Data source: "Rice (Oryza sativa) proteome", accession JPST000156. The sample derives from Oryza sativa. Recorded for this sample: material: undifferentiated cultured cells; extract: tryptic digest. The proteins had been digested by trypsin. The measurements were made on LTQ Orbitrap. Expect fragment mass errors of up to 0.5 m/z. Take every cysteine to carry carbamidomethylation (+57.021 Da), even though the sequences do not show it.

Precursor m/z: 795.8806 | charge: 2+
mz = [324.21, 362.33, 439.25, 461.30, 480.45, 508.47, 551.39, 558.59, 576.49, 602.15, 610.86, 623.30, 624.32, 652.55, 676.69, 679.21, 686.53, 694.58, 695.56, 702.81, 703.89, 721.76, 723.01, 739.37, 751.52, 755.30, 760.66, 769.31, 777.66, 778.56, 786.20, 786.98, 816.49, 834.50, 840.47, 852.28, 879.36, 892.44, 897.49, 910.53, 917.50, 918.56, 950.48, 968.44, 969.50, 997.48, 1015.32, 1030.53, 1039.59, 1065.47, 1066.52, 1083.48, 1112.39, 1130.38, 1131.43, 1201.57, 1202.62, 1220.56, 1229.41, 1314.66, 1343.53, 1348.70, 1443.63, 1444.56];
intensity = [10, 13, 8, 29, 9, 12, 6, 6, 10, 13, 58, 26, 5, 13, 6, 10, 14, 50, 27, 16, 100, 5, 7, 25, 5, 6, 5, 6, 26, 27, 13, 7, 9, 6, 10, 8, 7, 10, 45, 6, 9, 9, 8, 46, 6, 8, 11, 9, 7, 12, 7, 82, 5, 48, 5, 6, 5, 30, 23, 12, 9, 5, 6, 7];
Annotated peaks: 362.33 y3; 461.30 y4; 576.49 y5; 739.37 y6; 840.47 y7; 897.49 y8; 968.44 y9; 1083.48 y10; 1220.56 y11; 610.86 y11++; 703.89 y12++; 623.30 b5; 694.58 b6; 751.52 b7; 852.28 b8; 1015.32 b9; 1130.38 b10; 1229.41 b11; 1343.53 b12; 1444.56 b13; 723.01 b13++; 879.36 y8-H2O; 950.48 y9-H2O; 1065.47 y10-H2O; 834.50 b8-H2O; 997.48 b9-H2O; 1112.39 b10-H2O; 1201.57 a11; 508.47 b4 or b9++; 624.32 b5 13C; 695.56 b6 13C; 969.50 y9 13C; 1131.43 b10 13C
Candidate: LAWHDAGTYDVNTK (almost certain)
PTMs: none
Theoretical neutral mass: 1589.7474 Da
Precursor error: -0.5 ppm
Cleavages seen: 12 of 13
Protein: Probable L-ascorbate peroxidase 4, peroxisomal (APX4, Q6ZJJ1)
Residues: 37-50
Precursor neutral mass: 1589.747 Da
Stretches of unproven order: L1-A2